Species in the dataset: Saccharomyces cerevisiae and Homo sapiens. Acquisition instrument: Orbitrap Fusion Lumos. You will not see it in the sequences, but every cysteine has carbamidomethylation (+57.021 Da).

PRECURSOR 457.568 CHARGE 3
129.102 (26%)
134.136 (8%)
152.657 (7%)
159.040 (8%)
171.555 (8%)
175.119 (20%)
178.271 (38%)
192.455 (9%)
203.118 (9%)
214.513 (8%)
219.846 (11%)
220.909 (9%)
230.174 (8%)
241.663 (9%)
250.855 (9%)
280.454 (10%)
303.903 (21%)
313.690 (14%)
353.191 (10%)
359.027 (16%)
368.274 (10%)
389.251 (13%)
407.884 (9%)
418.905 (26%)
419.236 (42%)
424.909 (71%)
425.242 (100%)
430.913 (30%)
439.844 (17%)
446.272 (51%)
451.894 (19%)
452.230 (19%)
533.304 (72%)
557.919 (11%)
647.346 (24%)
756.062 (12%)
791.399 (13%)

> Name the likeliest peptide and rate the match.
KRKS[Phospho]GSNSGTLR (fairly confident, 90%) / KRKSGS[Phospho]NSGTLR (doubtful, 5%)

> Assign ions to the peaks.
175.119: y1
241.663: b4-H3PO4^2+
313.690: b6-H3PO4^2+
389.251: y3
424.909: precursor-H3PO4^3+
425.242: precursor-H3PO4^3+ isotope
446.272: y4
451.894: precursor-NH3^3+
452.230: precursor-NH3^3+ isotope
533.304: y5
647.346: y6
791.399: y8

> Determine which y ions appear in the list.
y1, y3, y4, y5, y6 and y8.

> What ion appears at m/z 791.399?
m/z 791.399 is y8: the last 8 residues (GSNSGTLR), charge 1+.